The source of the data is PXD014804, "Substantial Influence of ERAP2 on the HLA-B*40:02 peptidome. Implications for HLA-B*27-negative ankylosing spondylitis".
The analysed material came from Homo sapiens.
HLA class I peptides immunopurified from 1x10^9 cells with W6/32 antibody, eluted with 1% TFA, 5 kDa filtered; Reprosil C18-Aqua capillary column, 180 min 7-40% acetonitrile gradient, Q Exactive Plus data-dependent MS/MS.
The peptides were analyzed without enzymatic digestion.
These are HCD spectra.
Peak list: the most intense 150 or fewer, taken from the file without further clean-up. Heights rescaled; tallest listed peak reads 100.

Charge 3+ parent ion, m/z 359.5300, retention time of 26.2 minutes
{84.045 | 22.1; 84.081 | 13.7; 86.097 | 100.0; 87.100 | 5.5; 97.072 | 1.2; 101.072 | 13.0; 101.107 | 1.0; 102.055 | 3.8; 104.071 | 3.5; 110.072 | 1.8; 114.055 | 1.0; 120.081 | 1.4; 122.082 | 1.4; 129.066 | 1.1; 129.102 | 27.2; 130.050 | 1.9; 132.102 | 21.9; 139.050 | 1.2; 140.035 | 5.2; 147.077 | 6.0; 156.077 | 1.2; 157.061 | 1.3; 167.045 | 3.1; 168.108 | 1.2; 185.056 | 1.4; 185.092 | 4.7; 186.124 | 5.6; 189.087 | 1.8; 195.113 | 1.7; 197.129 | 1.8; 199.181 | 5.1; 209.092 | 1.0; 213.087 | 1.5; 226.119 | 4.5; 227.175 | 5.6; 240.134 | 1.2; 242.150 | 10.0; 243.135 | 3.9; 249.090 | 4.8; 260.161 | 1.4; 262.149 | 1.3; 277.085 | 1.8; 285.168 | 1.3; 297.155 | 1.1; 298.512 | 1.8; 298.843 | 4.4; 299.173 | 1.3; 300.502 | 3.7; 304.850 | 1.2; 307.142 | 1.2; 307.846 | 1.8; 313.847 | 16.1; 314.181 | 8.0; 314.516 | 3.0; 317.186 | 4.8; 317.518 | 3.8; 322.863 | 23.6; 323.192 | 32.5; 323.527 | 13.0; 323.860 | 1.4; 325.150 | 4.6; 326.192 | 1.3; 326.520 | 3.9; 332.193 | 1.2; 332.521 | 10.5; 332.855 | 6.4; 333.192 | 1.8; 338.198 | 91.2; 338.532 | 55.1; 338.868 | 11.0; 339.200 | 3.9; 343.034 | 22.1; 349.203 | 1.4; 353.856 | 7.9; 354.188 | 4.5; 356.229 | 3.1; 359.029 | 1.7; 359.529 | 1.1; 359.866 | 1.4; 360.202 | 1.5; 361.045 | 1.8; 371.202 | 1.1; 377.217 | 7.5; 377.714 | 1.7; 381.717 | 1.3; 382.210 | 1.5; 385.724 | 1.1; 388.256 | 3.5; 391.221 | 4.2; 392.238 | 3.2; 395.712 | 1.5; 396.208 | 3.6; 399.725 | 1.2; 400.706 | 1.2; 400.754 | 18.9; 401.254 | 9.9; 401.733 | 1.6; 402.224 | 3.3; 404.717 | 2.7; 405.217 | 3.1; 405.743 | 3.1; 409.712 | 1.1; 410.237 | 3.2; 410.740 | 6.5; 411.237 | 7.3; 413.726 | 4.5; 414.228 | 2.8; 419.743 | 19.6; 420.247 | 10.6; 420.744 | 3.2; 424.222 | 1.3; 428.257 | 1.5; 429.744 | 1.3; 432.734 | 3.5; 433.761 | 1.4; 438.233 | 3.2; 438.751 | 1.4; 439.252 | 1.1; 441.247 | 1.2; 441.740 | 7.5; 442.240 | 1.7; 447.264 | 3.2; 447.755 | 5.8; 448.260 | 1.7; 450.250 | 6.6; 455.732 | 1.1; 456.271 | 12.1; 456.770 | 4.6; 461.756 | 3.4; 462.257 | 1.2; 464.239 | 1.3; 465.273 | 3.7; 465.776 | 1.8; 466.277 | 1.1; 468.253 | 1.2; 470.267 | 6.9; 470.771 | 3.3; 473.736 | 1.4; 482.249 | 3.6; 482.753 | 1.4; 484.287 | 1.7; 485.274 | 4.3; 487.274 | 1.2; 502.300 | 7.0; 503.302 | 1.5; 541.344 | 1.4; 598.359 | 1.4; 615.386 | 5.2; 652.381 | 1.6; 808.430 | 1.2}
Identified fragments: 132.102 -> y1; 260.161 -> y2; 388.256 -> y3; 502.300 -> y4; 615.386 -> y5; 400.754 -> y7^2+; 465.273 -> y8^2+; 277.085 -> b2; 242.150 -> y2-H2O; 243.135 -> y2-NH3; 484.287 -> y4-H2O; 485.274 -> y4-NH3; 598.359 -> y5-NH3; 392.238 -> y7-NH3^2+; 456.271 -> y8-H2O^2+; 213.087 -> b2-CH4SO; 400.706 -> b7-NH3^2+; 464.239 -> b8-H2O^2+; 249.090 -> a2; 338.198 -> prec-CH4SO^3+; 353.856 -> prec-NH3^3+; 359.529 -> prec^3+; 356.229 -> int(KIN); 371.202 -> int(NKQ); 84.045 -> imm. E-H2O; 84.081 -> imm. K-NH3; 86.097 -> imm. L/I; 101.072 -> imm. Q; 101.107 -> imm. K; 102.055 -> imm. E; 87.100 -> imm. L/I isotope; 338.532 -> prec-CH4SO^3+ isotope; 338.868 -> prec-CH4SO^3+ 2nd isotope; 339.200 -> prec-CH4SO^3+ 3rd isotope; 354.188 -> prec-NH3^3+ isotope; 359.866 -> prec^3+ isotope; 360.202 -> prec^3+ 2nd isotope; 401.254 -> y7^2+ isotope; 456.770 -> y8-H2O^2+ isotope; 465.776 -> y8^2+ isotope; 466.277 -> y8^2+ 2nd isotope; 503.302 -> y4 isotope
Sequence: M[+15.9949]EGKINKQL - confident
Molecular formula: C45H81N13O15S
Mass error: -1.3 ppm
Intensity explained: 51%
Bond coverage: 7 of 8
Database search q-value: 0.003
Protein match: Nucleolar protein 58 (NOP58, Q9Y2X3)
Position in protein: 64-72
Protein's organism: Homo sapiens
Precursor neutral mass: 1075.568 Da